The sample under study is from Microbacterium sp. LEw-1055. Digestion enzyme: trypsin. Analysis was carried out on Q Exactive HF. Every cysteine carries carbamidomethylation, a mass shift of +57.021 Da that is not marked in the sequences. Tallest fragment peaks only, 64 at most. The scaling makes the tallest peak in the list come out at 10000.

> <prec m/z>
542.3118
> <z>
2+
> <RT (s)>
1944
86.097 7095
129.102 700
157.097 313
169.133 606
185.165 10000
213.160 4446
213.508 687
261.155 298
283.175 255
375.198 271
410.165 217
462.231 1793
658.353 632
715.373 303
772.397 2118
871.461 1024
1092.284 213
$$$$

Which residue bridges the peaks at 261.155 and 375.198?
For a gap of 114.043, the match is asparagine (N), with residue mass 114.043.

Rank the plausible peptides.
  VIVGGPVSNNK (99%)

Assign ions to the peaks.
86.10 = L/I immonium, 129.10 = y1-H2O, 157.10 = internal VG, 185.17 = a2, 213.16 = b2, 261.16 = y2, 375.20 = y3, 462.23 = y4, 658.35 = y6, 715.37 = y7, 772.40 = y8, 871.46 = y9